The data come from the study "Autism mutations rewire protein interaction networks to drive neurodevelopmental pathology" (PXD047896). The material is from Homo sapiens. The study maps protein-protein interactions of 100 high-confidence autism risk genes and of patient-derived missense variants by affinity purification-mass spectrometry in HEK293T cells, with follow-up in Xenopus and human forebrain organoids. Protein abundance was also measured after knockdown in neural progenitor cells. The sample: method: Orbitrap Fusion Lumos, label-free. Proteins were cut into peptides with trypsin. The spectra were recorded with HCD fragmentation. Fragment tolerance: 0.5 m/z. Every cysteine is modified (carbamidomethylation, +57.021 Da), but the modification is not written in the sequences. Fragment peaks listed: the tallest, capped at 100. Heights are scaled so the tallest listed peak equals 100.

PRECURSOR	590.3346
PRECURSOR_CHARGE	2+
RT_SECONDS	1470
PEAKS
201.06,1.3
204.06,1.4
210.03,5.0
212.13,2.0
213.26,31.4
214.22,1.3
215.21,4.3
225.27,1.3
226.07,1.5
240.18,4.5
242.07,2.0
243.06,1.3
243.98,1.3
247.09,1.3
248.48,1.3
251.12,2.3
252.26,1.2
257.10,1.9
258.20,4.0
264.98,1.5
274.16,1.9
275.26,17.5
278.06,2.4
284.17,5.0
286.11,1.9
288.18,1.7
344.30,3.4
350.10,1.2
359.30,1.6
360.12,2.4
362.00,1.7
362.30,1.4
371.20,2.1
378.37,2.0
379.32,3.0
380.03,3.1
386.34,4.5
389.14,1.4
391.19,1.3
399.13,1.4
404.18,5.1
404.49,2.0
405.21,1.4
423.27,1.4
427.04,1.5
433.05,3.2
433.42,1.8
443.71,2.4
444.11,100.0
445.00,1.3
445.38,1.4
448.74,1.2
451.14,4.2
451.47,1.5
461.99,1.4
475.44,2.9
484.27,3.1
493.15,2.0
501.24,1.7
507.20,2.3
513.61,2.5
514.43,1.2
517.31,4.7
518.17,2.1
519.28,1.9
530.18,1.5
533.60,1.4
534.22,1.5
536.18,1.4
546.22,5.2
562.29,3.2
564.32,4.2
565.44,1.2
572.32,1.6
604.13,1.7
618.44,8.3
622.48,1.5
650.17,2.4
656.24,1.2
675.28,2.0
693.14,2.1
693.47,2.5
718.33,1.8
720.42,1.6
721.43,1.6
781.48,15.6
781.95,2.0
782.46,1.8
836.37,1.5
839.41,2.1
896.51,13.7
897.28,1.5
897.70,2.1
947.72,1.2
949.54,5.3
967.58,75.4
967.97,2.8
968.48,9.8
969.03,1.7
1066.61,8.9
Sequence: LVADYTLEKK, probability 99%
Precursor mass error: -0.0 ppm; Cleavages seen: 8 of 9; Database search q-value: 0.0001; Protein match: Helicase ARIP4 (RAD54L2, Q9Y4B4); Residues: 864-873; Species: Homo sapiens; Neutral mass: 1178.655 Da; Order taken from the database: none
Fragment ions: 213.26: b2, 258.20: y2-NH3, 275.26: y2, 284.17: b3, 371.20: a4, 386.34: y3-H2O, 404.18: y3, 484.27: y8²⁺, 517.31: y4, 518.17: y4 13C, 562.29: b5, 618.44: y5, 781.48: y6, 896.51: y7, 949.54: y8-H2O, 967.58: y8, 1066.61: y9